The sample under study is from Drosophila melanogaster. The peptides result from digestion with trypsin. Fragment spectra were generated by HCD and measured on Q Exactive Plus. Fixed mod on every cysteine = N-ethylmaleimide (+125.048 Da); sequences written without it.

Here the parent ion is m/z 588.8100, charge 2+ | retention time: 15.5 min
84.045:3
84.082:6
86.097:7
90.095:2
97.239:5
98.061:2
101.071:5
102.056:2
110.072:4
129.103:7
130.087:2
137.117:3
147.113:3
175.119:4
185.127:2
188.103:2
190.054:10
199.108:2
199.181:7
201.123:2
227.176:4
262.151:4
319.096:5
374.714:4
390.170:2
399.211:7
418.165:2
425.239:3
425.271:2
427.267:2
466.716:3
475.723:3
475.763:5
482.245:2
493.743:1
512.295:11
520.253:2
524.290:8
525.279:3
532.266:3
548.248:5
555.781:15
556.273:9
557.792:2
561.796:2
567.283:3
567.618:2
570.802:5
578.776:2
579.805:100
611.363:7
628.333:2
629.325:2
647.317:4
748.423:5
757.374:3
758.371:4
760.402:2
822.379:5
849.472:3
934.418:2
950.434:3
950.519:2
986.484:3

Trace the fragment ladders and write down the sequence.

The neutral mass of the precursor (m/z 588.8100, 2+) is 1175.605 Da.

y series from the C-terminal end, starting value H2O + H+ (19.018):
y1 175.119: +156.101 = R
y2 262.151: +87.032 = S
y3 399.211: +137.060 = H
y4 512.295: +113.084 = L/I
y5 611.363: +99.068 = V
y6 748.423: +137.060 = H
y7 849.472: +101.049 = T
y8 950.519: +101.047 = T
Gap between the last y ion and the whole peptide (MH+): 226.09 = a mass that would fit E + P

Result: <226.09>TTHVLHSR, incomplete where a mass is shown. L stands for leucine or isoleucine, which have the same mass.

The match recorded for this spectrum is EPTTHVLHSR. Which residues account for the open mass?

Gap 226.09 -> EP (226.095)
Calculated mass 1175.605 Da; observed 1175.605 Da.

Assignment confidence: 0.99
Peak assignments:
m/z 579.81: prec-H2O++
m/z 512.30: y4
m/z 524.29: y9++
m/z 399.21: y3
m/z 86.10: imm. L/I
m/z 611.36: y5
m/z 548.25: b5-H2O
m/z 748.42: y6
m/z 475.76: y8++
m/z 374.71: y6++
m/z 262.15: y2
m/z 647.32: b6-H2O
m/z 110.07: imm. H
m/z 175.12: y1
m/z 84.05: imm. E-H2O
m/z 425.24: y7++
m/z 849.47: y7
m/z 199.11: a2
m/z 102.06: a1
m/z 760.40: b7-H2O
m/z 950.52: y8